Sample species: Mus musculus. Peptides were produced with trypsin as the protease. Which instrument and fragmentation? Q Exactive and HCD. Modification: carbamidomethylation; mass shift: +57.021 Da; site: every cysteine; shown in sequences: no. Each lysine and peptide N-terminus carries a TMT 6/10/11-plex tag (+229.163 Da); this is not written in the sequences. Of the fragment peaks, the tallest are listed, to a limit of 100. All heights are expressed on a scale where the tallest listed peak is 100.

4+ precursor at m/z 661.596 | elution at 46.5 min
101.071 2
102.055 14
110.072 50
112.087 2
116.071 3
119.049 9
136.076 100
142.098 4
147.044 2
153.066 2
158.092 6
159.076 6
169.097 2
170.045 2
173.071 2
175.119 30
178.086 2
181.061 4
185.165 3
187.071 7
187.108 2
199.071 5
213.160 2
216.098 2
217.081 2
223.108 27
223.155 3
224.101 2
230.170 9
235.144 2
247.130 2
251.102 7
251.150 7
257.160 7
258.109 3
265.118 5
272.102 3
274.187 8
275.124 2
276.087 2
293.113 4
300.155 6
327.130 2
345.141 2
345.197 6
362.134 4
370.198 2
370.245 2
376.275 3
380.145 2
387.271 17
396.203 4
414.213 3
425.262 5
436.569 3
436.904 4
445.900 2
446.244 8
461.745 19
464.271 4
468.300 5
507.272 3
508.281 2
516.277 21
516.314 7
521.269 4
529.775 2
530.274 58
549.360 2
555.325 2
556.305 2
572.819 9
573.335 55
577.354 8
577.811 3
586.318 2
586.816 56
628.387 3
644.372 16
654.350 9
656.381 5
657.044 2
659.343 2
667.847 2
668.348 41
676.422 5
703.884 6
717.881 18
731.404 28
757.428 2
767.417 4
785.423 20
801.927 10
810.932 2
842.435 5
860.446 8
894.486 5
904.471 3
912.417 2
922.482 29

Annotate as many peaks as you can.
imm(Y) = 136.076; b7++ = 530.274; b8++ = 586.816; y5 = 573.335; imm(H) = 110.072; b9++ = 668.348; y1 = 175.119; b6 = 922.482; y7 = 731.404; SY-CO internal = 223.108; b5 = 785.423; b6++ = 461.745; b10++ = 717.881; y3 = 387.271; y6 = 644.372; imm(E) = 102.055; b12-H2O++ = 801.927; tag ion = 230.170; b2 = 446.244; y2 = 274.187; y8 = 860.446; y2-NH3 = 257.160; SY internal = 251.102; y4 = 516.314; HL internal = 251.150; GE internal = 187.071; SA internal = 159.076; GEI internal = 300.155; y1-NH3 = 158.092; b1 = 345.197; ES-H2O internal = 199.071; b4 = 656.381; YE-CO internal = 265.118; y8-H2O = 842.435; a6 = 894.486; b11++ = 767.417; b7-H2O++ = 521.269; YE internal = 293.113; SYE-H2O internal = 362.134; b8-H2O++ = 577.811; HL-CO internal = 223.155; AGE internal = 258.109; HLY internal = 414.213; IV-CO internal = 185.165; b6-H2O = 904.471; a4 = 628.387; HH internal = 275.124; ESAG internal = 345.141; y3-NH3 = 370.245; b12++ = 810.932; b9-H2O++ = 659.343; a5 = 757.428; HH-CO internal = 247.130; VS internal = 187.108; IV internal = 213.160; y5-H2O = 555.325; SAG internal = 216.098; SYE internal = 380.145; b9+++ = 445.900; VS-H2O internal = 169.097; imm(R-NH3) = 112.087; y5-NH3 = 556.305; ES internal = 217.081

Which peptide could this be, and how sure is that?
DTPLEHHLYVVSYESAGEIVR, high

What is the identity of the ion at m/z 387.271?
m/z 387.271 is due to y3, that is, the last 3 residues (IVR), charge 1+.

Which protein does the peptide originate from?
Dipeptidyl peptidase 9 (Dpp9, Q8BVG4), residues 519 to 539.

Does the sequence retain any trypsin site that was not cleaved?
Missed sites: 0.